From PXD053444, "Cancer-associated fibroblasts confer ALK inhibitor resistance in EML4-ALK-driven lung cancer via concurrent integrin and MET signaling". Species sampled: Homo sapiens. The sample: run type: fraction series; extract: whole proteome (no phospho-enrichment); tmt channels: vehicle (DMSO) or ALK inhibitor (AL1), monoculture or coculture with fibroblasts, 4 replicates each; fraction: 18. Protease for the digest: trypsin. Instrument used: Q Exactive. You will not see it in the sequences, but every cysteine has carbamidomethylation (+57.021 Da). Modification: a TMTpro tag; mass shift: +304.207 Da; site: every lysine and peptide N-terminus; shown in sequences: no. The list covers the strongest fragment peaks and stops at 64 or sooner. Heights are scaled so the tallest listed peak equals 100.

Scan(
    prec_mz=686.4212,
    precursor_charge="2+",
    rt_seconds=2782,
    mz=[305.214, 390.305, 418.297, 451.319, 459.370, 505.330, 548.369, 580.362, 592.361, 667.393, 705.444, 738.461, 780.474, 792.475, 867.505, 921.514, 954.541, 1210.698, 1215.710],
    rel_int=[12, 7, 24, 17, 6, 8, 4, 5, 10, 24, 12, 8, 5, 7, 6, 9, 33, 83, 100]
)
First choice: LSSISEK
Confidence: 65%
Other candidates: LSSLSEK [30%]
I/L variants: identical fragment masses.
Fragment assignments (top candidate):
305.214	intact tag
390.305	a1
418.297	b1
451.319	y1
505.330	b2
580.362	y2
592.361	b3
667.393	y3
705.444	b4
780.474	y4
792.475	b5
867.505	y5
921.514	b6
954.541	y6